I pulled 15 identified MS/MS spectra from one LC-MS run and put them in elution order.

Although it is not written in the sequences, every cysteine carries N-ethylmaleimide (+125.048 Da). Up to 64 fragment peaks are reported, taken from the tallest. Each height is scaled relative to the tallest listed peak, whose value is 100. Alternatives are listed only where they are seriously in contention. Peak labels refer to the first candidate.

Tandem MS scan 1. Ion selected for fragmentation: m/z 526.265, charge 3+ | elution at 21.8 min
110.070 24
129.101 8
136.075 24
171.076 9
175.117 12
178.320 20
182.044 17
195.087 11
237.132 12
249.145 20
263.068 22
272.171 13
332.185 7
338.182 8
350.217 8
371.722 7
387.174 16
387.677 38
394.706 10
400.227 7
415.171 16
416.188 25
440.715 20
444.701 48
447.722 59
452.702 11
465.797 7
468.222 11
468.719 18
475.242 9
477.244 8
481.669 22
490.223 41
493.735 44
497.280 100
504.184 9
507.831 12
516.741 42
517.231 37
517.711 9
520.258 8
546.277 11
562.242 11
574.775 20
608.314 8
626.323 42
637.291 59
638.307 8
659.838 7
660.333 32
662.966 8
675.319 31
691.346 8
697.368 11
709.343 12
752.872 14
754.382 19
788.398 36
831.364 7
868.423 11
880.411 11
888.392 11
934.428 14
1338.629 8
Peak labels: y1 (175.12) | y2 (272.17) | y3 (400.23) | y4 (497.28) | y4²⁺ (249.15) | y5 (626.32) | y6 (697.37) | y7 (754.38) | y8 (868.42) | b2 (237.13) | b3 (350.22) | b6 (608.31) | b9 (880.41) | b9²⁺ (440.72) | b7-H2O (691.35) | b10-NH3 (934.43) | p-H2O³⁺ (520.26) | int(HLS) (338.18) | Imm-H (110.07)
Peptide call: VHLSNGTNGAEPQPR (prob. 99%)
Backbone bonds with an ion: 11 of 14
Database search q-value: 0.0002

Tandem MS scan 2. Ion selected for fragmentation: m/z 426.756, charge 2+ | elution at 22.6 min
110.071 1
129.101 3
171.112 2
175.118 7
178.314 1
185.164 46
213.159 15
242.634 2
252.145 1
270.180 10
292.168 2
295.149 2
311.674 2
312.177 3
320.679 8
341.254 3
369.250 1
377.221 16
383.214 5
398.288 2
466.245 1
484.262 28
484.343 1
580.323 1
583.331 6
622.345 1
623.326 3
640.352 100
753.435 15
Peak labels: y1 (175.12) | y2 (312.18) | y3 (383.21) | y4 (484.26) | y4²⁺ (242.63) | y5 (583.33) | y5²⁺ (292.17) | y6 (640.35) | y6²⁺ (320.68) | y7 (753.44) | y7²⁺ (377.22) | b2 (213.16) | b3 (270.18) | b4 (369.25) | y2-NH3 (295.15) | y6-H2O (622.35) | y6-NH3 (623.33) | y6-H2O²⁺ (311.67) | a2 (185.16) | a4 (341.25) | int(LG) (171.11) | Imm-H (110.07)
Peptide call: VLGVTAHR (prob. 99%)
Backbone bonds with an ion: 7 of 7
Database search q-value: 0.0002

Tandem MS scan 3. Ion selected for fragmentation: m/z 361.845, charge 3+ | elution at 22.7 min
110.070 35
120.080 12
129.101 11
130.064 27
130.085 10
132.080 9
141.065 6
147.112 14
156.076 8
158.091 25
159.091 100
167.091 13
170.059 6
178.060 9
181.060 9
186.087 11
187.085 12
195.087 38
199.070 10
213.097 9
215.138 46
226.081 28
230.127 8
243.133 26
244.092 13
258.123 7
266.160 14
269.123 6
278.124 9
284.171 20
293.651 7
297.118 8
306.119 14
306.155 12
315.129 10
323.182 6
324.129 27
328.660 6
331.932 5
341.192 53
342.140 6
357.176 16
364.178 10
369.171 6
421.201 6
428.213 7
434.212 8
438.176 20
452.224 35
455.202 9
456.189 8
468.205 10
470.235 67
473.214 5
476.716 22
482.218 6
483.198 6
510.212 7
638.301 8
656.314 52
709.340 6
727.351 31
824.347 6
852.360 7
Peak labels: y1 (147.11) | y2 (284.17) | y3 (341.19) | y4 (470.24) | y5 (656.31) | y5²⁺ (328.66) | y6 (727.35) | y6²⁺ (364.18) | y7²⁺ (421.20) | b2 (243.13) | b3 (357.18) | b4 (428.21) | y1-H2O (129.10) | y1-NH3 (130.09) | y2-H2O (266.16) | y3-H2O (323.18) | y4-H2O (452.22) | y5-H2O (638.30) | y6-H2O (709.34) | y8-H2O²⁺ (476.72) | a2 (215.14) | int(NA-CO) (158.09) | int(GH-CO) (167.09) | int(NA) (186.09) | int(GH) (195.09) | int(EN-H2O) (226.08) | int(AW-CO) (230.13) | int(EN) (244.09) | int(AW) (258.12) | int(ENA-H2O) (297.12) | int(EGH-H2O) (306.12) | int(ENA) (315.13) | int(EGH) (324.13) | int(WEGH) (510.21) | Imm-H (110.07) | Imm-W (159.09)
Peptide call: LENAWEGHK (prob. 99%)
Backbone bonds with an ion: 7 of 8
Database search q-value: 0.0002

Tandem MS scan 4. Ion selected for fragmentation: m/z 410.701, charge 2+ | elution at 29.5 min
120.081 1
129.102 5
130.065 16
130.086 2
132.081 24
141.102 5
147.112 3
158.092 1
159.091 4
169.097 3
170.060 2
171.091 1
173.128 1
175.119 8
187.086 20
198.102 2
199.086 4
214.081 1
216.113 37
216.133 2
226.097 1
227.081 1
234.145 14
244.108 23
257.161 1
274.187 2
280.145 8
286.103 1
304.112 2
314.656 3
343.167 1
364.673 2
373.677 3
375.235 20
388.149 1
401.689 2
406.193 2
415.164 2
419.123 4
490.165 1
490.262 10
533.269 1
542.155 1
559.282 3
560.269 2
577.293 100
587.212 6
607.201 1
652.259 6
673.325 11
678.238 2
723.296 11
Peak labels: y1 (175.12) | y2 (274.19) | y3 (375.24) | y4 (490.26) | y5 (577.29) | b2 (244.11) | y1-NH3 (158.09) | y2-NH3 (257.16) | y5-H2O (559.28) | y5-NH3 (560.27) | y5-H2O²⁺ (280.15) | y6-NH3²⁺ (373.68) | b2-H2O (226.10) | a2 (216.11) | int(SDT-H2O) (286.10) | int(SDT) (304.11) | Imm-W (159.09)
Peptide call: GWSDTVR (prob. 99%)
Backbone bonds with an ion: 5 of 6
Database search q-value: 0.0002

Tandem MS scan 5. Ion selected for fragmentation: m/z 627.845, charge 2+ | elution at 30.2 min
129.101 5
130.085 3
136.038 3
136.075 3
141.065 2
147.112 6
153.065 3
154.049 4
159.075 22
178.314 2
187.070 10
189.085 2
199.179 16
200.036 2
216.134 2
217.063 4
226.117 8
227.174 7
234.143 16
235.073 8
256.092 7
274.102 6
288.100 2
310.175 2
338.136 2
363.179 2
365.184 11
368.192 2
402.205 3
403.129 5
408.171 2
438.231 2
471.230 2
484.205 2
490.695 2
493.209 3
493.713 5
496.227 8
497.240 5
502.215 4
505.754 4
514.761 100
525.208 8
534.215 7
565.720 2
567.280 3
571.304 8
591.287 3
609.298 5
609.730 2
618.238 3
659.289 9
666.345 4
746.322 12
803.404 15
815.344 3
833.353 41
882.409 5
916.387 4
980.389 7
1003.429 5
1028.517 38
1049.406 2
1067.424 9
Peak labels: y1 (147.11) | y2 (310.18) | y3 (438.23) | y4 (567.28) | y5 (666.35) | y6 (803.40) | y6²⁺ (402.21) | y8 (1028.52) | y8²⁺ (514.76) | y9²⁺ (571.30) | b2 (227.17) | y1-H2O (129.10) | y1-NH3 (130.09) | y8-H2O²⁺ (505.75) | a2 (199.18) | int(PQ) (226.12) | int(PQH) (363.18) | int(PQHVE) (591.29) | Imm-Y (136.08)
Peptide call: ILPQHVEQYK (prob. 99%)
Backbone bonds with an ion: 8 of 9
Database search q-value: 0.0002
Probably co-isolated: DASM[+15.9949]SSYMMSK [z=2] - b2 (187.07) | y2 (234.14) | b3 (274.10) | y3 (365.18) | y4 (496.23) | y5 (659.29) | y6 (746.32) | y7 (833.35) | y8 (980.39) | y9 (1067.42)

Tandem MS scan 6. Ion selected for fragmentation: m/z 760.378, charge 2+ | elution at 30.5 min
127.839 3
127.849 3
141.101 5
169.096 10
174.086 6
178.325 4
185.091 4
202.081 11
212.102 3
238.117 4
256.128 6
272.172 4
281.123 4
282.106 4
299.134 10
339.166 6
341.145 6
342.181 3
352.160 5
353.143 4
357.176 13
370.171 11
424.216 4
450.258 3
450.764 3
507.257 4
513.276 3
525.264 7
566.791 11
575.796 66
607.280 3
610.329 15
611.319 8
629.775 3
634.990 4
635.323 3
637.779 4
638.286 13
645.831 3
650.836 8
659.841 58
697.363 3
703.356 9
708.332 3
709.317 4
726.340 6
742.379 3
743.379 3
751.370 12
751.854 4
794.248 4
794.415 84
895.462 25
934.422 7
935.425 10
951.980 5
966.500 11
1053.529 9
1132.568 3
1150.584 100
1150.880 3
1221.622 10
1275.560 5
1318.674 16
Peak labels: y2 (272.17) | y5 (513.28) | y6 (610.33) | y7 (697.36) | y8 (794.42) | y9 (895.46) | y10 (966.50) | y11 (1053.53) | y12 (1150.58) | y12²⁺ (575.80) | y13 (1221.62) | y13²⁺ (611.32) | y14 (1318.67) | y14²⁺ (659.84) | y15²⁺ (703.36) | b2 (202.08) | b3 (299.13) | b4 (370.17) | b8 (726.34) | y12-H2O (1132.57) | y12-H2O²⁺ (566.79) | y14-H2O²⁺ (650.84) | b3-H2O (281.12) | b3-NH3 (282.11) | b4-H2O (352.16) | b4-NH3 (353.14) | b7-H2O (607.28) | b8-H2O (708.33) | b8-NH3 (709.32) | a2 (174.09) | p-H2O²⁺ (751.37) | int(PA-CO) (141.10) | int(PA) (169.10) | int(SP) (185.09) | int(SPA-H2O) (238.12) | int(SPA) (256.13) | int(SPPG) (339.17) | int(PSAT) (357.18) | int(PAPSA) (424.22) | int(PAPSAT) (525.26)
Peptide call: NSPAPSATPSPPGSPR (prob. 99%)
Backbone bonds with an ion: 12 of 15
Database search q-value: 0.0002

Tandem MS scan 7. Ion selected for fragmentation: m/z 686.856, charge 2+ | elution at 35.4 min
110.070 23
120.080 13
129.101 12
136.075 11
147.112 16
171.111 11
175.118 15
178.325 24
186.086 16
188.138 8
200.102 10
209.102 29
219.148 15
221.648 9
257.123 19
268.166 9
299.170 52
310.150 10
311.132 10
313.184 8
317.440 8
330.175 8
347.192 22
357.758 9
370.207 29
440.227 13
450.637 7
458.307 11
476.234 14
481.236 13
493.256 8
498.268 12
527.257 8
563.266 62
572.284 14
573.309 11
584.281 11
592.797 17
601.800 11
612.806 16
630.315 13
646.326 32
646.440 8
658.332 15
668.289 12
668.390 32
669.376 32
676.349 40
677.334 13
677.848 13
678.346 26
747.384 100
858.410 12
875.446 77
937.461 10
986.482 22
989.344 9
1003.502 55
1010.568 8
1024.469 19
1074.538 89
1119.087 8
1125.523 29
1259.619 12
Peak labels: y1 (147.11) | y3 (347.19) | y4 (476.23) | y5 (563.27) | y6 (676.35) | y7 (747.38) | y8 (875.45) | y9 (1003.50) | y10 (1074.54) | y11²⁺ (601.80) | y12 (1259.62) | y12²⁺ (630.32) | b2 (171.11) | b3 (299.17) | b4 (370.21) | b5 (498.27) | y1-H2O (129.10) | y6-H2O (658.33) | y8-NH3 (858.41) | y9-NH3 (986.48) | y9-H2O²⁺ (493.26) | y11-H2O²⁺ (592.80) | b5-NH3 (481.24) | p-H2O²⁺ (677.85) | p-NH3²⁺ (678.35) | int(GQ) (186.09) | int(QA) (200.10) | int(QQ) (257.12) | int(QAL) (313.18)
Peptide call: LGQAQQALSEAEK (prob. 99%)
Backbone bonds with an ion: 11 of 12
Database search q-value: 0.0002

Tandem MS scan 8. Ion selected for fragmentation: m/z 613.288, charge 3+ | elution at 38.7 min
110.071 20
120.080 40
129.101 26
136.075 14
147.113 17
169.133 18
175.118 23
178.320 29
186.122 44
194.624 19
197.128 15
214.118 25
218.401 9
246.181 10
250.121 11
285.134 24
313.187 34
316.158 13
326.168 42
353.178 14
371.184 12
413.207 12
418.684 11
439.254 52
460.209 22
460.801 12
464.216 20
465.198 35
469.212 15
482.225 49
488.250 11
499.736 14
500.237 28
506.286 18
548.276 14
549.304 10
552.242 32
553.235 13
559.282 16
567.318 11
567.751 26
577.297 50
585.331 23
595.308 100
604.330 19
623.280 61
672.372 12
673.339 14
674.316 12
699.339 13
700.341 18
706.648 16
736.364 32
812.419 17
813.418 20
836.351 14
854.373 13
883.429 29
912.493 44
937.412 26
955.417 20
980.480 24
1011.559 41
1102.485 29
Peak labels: y1 (147.11) | y5 (552.24) | y6 (623.28) | y7 (736.36) | y8 (883.43) | b2 (285.13) | b7 (854.37) | b8 (955.42) | b9 (1102.49) | y1-H2O (129.10) | y6-CH4SO (559.28) | b7-H2O²⁺ (418.68) | b8-H2O (937.41) | b8-H2O²⁺ (469.21) | Imm-H (110.07) | Imm-F (120.08)
Peptide call: FHPEQQSTFLAGM[+15.9949]SNK (prob. 90%)
Backbone bonds with an ion: 7 of 15
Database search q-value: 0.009

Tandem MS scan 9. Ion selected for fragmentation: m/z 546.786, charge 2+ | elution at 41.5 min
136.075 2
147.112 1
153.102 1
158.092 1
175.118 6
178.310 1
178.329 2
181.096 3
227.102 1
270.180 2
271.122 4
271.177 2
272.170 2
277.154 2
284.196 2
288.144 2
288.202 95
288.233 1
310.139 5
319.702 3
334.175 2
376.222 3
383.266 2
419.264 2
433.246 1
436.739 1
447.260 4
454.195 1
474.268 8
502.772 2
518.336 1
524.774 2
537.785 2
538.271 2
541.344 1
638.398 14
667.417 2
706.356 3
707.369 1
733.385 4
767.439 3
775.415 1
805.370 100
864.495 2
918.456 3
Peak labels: y1 (175.12) | y2 (288.20) | y4 (474.27) | y6 (706.36) | b2 (288.14) | b7 (805.37) | b8 (918.46) | y1-NH3 (158.09) | y2-NH3 (271.18) | b2-NH3 (271.12) | p-H2O²⁺ (537.79) | p-NH3²⁺ (538.27)
Peptide call: MRVTMADLR (prob. 99%)
Backbone bonds with an ion: 5 of 8
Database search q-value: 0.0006

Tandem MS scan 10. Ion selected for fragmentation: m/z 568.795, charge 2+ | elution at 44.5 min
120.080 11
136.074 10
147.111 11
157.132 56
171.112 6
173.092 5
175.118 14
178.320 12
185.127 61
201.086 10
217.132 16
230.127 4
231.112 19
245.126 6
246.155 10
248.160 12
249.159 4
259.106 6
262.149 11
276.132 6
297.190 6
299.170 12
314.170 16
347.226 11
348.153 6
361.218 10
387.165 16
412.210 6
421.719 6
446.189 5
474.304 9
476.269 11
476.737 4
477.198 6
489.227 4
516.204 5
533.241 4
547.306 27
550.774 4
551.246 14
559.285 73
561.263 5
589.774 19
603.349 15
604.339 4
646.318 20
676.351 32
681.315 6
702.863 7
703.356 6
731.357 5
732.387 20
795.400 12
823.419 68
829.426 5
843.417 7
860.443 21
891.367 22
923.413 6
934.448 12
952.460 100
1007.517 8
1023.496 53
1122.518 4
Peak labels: y1 (147.11) | y2 (248.16) | y3 (347.23) | y4 (476.27) | y5 (547.31) | y6 (676.35) | y7 (823.42) | y7²⁺ (412.21) | y8 (952.46) | y8²⁺ (476.74) | y9 (1023.50) | b2 (185.13) | b3 (314.17) | y8-H2O (934.45) | a2 (157.13) | int(AE-CO) (173.09) | int(AE) (201.09) | int(AEF) (348.15) | int(AEFE) (477.20) | Imm-F (120.08)
Peptide call: LAEFEAEVTK (prob. 99%)
Backbone bonds with an ion: 9 of 9
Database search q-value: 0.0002

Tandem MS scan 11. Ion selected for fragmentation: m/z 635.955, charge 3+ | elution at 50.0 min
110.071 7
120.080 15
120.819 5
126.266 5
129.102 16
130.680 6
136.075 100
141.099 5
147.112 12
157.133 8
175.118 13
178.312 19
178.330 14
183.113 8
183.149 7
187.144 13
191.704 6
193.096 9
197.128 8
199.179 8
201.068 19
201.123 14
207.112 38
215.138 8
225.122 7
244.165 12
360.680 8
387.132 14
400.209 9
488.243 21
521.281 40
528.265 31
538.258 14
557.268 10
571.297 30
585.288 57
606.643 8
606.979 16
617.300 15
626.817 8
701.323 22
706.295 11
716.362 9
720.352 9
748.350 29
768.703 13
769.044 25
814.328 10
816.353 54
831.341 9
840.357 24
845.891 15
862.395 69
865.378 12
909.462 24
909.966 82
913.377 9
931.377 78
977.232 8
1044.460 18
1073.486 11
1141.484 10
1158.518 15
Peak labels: y1 (147.11) | y4 (538.26) | y5 (701.32) | y6 (816.35) | y7 (931.38) | y8 (1044.46) | y9 (1158.52) | b3 (400.21) | b4 (528.27) | b5 (585.29) | b6 (748.35) | b7 (862.40) | b8²⁺ (488.24) | y1-H2O (129.10) | y7-H2O (913.38) | y9-NH3 (1141.48) | b9-NH3 (1073.49) | a6 (720.35) | Imm-Y (136.08)
Peptide call: RGWQGYNLDDYNNYK (prob. 99%)
Backbone bonds with an ion: 10 of 14
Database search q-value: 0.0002

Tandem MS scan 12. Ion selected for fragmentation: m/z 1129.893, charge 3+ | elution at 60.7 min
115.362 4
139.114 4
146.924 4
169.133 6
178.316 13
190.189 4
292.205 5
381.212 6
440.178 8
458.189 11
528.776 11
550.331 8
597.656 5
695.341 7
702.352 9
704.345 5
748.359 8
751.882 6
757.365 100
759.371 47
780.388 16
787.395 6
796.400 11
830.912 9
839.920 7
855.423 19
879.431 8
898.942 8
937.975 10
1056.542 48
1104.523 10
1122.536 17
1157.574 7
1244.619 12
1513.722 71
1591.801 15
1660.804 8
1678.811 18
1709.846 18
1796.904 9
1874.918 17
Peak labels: y8 (702.35) | y9 (759.37) | y12 (1056.54) | y12²⁺ (528.78) | y14 (1244.62) | y17 (1513.72) | y17²⁺ (757.37) | y19 (1709.85) | y19²⁺ (855.42) | y20²⁺ (898.94) | b5 (550.33) | b7 (780.39) | b11 (1122.54) | b14²⁺ (704.35) | b16 (1591.80) | b16²⁺ (796.40) | b17 (1678.81) | b17²⁺ (839.92) | b19²⁺ (937.98) | y17-H2O²⁺ (748.36) | b11-H2O (1104.52) | b14-H2O²⁺ (695.34) | b15-H2O²⁺ (751.88) | b16-H2O²⁺ (787.40) | b17-H2O (1660.80) | b17-H2O²⁺ (830.91) | b18-H2O²⁺ (879.43) | int(SPVP) (381.21) | int(PGDST) (458.19)
Peptide call: LTHVVDDPASSPTSLASPVPGDSTPSIGPSATGGGR (prob. 90%)
Backbone bonds with an ion: 11 of 35
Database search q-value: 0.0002

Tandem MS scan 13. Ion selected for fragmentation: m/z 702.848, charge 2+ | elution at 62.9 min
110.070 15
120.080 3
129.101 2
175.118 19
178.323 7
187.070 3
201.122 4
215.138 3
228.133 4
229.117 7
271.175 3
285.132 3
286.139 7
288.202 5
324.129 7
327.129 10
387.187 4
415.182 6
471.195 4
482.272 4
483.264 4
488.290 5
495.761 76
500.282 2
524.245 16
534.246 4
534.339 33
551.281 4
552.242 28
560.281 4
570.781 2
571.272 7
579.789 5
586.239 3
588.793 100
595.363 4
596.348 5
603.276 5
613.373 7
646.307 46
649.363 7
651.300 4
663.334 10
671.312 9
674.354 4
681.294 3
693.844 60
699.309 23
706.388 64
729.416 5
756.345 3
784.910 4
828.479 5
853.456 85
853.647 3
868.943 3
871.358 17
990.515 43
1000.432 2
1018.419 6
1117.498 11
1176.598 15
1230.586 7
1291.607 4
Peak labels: y1 (175.12) | y2 (288.20) | y4 (534.34) | y5 (649.36) | y6 (706.39) | y7 (853.46) | y8 (990.52) | y8²⁺ (495.76) | y9²⁺ (560.28) | y10²⁺ (588.79) | y11 (1291.61) | y11²⁺ (646.31) | b2 (229.12) | b3 (286.14) | b4 (415.18) | b5 (552.24) | b6 (699.31) | b8 (871.36) | b9 (1018.42) | b10 (1117.50) | b11 (1230.59) | y2-NH3 (271.18) | y9-H2O²⁺ (551.28) | y10-H2O²⁺ (579.79) | b6-H2O (681.29) | a2 (201.12) | a4 (387.19) | a5 (524.25) | a6 (671.31) | p-H2O²⁺ (693.84) | int(GE) (187.07) | int(GEH) (324.13) | int(GEHF) (471.20) | Imm-H (110.07) | Imm-F (120.08)
Peptide call: LDGEHFGDFVIR (prob. 99%)
Backbone bonds with an ion: 11 of 11
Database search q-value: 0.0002

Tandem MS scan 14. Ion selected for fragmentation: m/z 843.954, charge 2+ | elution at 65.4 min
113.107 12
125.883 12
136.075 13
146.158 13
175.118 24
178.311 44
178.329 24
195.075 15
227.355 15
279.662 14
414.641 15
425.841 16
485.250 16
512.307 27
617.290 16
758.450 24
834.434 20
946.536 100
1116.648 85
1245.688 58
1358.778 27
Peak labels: y1 (175.12) | y7 (758.45) | y9 (946.54) | y11 (1116.65) | y12 (1245.69) | y13 (1358.78)
Peptide call: GEAALEGLTSAQLATVR (prob. 90%)
Backbone bonds with an ion: 6 of 16
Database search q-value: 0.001

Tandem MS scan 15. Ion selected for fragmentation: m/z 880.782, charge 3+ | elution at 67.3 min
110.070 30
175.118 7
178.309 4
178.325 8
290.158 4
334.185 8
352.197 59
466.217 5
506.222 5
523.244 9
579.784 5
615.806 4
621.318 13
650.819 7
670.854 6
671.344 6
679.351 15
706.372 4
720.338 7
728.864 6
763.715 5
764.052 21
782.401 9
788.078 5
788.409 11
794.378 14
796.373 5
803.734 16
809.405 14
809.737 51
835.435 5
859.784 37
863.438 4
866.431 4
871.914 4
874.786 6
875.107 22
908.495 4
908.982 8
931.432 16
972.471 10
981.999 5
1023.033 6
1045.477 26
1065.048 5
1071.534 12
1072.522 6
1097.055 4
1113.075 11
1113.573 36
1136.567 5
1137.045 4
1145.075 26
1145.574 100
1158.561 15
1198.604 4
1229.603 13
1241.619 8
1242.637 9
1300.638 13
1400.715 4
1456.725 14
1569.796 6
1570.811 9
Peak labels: y1 (175.12) | y6 (679.35) | y7 (794.38) | y8 (931.43) | y8²⁺ (466.22) | y9 (1045.48) | y9²⁺ (523.24) | y10 (1158.56) | y10²⁺ (579.78) | y11 (1229.60) | y12 (1300.64) | y12²⁺ (650.82) | y14 (1456.73) | y14²⁺ (728.86) | y15 (1569.80) | y19²⁺ (1023.03) | y21²⁺ (1145.08) | y21³⁺ (763.72) | y22³⁺ (809.41) | b3 (352.20) | b9 (1071.53) | b11 (1241.62) | b11²⁺ (621.32) | b12²⁺ (670.85) | b13²⁺ (706.37) | y21-CH4SO²⁺ (1113.08) | y21-NH3²⁺ (1136.57) | b3-H2O (334.19) | p-H2O³⁺ (874.79) | p-NH3³⁺ (875.11) | int(PM[+15.9949]TQFV) (720.34) | Imm-H (110.07) | y15 M+1 (1570.81)
Peptide call: TLHPM[+15.9949]TQFVIGVAALNHDSQFAAR (prob. 99%)
Backbone bonds with an ion: 14 of 23
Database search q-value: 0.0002

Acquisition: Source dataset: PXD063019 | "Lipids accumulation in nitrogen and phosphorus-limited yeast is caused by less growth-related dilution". The study's record names Yarrowia lipolytica and Rhodotorula toruloides. Sample conditions: strain: IFO0880; material: cells; method: label-free data-dependent acquisition, Orbitrap Fusion Lumos. The protease here was trypsin. Fragmented by HCD.